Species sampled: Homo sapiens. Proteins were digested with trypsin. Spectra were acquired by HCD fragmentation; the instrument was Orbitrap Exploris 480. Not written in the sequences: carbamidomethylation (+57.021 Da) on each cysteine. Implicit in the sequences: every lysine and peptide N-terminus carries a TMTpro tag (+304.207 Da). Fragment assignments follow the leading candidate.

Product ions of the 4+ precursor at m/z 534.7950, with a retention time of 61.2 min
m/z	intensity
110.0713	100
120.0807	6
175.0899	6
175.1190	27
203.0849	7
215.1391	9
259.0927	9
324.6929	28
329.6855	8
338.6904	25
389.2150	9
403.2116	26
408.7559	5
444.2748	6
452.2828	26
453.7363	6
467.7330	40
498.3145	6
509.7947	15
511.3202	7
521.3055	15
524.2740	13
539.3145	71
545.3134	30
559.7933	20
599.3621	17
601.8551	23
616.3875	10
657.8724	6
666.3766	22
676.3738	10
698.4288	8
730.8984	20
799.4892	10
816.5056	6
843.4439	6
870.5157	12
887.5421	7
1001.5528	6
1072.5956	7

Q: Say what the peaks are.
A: 175.1190 = y1 +R, 616.3875 = y5, 816.5056 = y7 +TV, 408.7559 = y7²⁺, 887.5421 = y8 +A, 444.2748 = y8²⁺, 509.7947 = y9²⁺ +M, 545.3134 = y10²⁺ +A, 601.8551 = y11²⁺ +I, 666.3766 = y12²⁺ +E, 730.8984 = y13²⁺ +E, 452.2828 = b1 +F, 539.3145 = b2 +S, 676.3738 = b3 +H, 338.6904 = b3²⁺, 403.2116 = b4²⁺ +E, 467.7330 = b5²⁺ +E, 524.2740 = b6²⁺ +I, 559.7933 = b7²⁺ +A, 498.3145 = y4-NH3, 599.3621 = y5-NH3, 698.4288 = y6-NH3, 870.5157 = y8-NH3, 1001.5528 = y9-NH3, 1072.5956 = y10-NH3, 521.3055 = b2-H2O, 329.6855 = b3-H2O²⁺, 511.3202 = a2, 175.0899 = internal AM-CO, 203.0849 = internal AM, 259.0927 = internal EE, 110.0713 = Imm-H, 120.0807 = Imm-F

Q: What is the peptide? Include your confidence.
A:
1) FSHEEIAMATVTALRR	99%

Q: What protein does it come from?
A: Fructose-bisphosphate aldolase A (ALDOA, P04075), residues 244 to 259.

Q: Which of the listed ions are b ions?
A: b1, b2, b3, b4, b5, b6 and b7.

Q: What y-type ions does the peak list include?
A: y1, y5, y7, y8, y9, y10, y11, y12 and y13.